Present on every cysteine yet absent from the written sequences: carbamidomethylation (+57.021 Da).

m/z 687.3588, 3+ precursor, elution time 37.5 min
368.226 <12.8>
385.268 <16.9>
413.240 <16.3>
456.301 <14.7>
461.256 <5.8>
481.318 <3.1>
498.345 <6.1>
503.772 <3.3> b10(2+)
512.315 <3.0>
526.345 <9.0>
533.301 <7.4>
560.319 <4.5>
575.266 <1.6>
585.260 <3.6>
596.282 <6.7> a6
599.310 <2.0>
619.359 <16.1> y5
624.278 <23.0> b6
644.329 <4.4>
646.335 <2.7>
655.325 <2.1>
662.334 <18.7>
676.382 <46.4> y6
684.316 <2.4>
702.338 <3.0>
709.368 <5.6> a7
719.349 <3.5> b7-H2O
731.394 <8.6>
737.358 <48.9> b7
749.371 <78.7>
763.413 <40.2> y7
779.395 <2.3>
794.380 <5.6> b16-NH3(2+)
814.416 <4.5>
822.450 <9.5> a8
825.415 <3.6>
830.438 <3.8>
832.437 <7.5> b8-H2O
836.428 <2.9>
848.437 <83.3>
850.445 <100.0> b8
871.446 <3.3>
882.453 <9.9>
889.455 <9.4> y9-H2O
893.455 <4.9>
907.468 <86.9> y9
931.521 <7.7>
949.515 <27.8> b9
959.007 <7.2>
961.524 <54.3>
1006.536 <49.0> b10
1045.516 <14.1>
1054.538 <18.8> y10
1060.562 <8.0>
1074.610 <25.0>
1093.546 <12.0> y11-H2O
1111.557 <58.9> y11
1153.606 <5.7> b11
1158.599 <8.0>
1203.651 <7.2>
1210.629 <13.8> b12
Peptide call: SQDHGVLLVGFGSSGYAPIR (99%)
Modified residues: none
Elemental formula: C92H142N26O28
Precursor mass error: +2.9 ppm
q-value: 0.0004
Order taken from the database: S1-V6, Y16-R20

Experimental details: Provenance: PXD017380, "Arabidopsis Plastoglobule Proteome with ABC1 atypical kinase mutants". Material from Arabidopsis thaliana was analysed. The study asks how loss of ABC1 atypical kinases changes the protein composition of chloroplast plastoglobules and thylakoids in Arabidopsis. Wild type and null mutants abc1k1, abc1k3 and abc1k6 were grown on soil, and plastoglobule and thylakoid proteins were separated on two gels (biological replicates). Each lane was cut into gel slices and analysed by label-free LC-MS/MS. enzyme=trypsin. Mass spectrometer: Q Exactive.